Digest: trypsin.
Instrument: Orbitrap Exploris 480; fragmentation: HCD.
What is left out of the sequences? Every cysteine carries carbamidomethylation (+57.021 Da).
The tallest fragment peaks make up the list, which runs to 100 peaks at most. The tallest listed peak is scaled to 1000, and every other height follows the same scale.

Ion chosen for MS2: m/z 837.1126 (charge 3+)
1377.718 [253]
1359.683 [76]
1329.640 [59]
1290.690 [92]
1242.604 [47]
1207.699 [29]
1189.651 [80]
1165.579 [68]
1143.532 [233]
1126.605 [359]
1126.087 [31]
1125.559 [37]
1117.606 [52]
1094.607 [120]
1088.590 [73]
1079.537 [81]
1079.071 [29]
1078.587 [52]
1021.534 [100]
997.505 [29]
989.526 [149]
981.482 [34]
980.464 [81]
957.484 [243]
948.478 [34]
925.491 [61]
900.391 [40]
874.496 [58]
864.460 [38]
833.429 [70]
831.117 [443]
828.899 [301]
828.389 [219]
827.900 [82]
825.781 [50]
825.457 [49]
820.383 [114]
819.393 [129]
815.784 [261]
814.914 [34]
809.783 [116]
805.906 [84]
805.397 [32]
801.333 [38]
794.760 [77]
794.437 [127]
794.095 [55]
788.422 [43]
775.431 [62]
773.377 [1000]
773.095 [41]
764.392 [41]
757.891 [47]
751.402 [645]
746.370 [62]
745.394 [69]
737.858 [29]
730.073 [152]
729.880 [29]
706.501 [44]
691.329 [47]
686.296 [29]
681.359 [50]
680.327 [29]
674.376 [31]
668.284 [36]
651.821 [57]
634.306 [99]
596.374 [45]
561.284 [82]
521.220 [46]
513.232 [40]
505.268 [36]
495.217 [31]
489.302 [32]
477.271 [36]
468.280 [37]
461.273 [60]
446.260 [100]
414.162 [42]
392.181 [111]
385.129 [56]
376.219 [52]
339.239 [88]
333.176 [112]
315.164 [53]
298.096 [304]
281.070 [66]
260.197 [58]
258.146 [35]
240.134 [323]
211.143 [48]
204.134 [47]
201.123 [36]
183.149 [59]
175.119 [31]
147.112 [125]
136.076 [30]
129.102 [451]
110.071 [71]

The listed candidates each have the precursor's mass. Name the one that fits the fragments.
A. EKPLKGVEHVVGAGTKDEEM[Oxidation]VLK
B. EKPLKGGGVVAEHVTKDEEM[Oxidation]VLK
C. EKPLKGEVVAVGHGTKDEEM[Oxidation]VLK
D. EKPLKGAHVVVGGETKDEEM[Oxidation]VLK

The answer is C. b and y ions matched: 12 for A, 10 for B, 18 for C and 10 for D.

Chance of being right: 0.98
Fragment annotation:
- imm H, 110.071
- y(1)-H2O+, 129.102
- y(1)+, 147.112
- b(2)-H2O+, 240.134
- b(2)+, 258.146
- y(2)+, 260.197
- KGE internal, 315.164
- KPL internal, 339.239
- b(4)+, 468.280
- b(5)+, 596.374
- y(11)++, 651.821
- y(12)++, 680.327
- y(13)++, 729.880
- y(6)-H2O+, 746.370
- y(21)+++, 751.402
- y(6)+, 764.392
- y(15)-H2O++, 805.906
- y(15)++, 814.914
- precursor-CH4SO+++, 815.784
- precursor-H2O+++, 831.117
- y(16)++, 864.460
- y(18)-CH4SO++, 925.491
- y(18)-H2O++, 948.478
- y(18)++, 957.484
- y(19)-CH4SO++, 989.526
- y(19)++, 1021.534
- y(21)-CH4SO++, 1094.607
- y(21)-H2O++, 1117.606
- b(21)++, 1125.559
- y(21)++, 1126.605
- y(10)+, 1165.579
- b(12)+, 1207.699
- y(12)+, 1359.683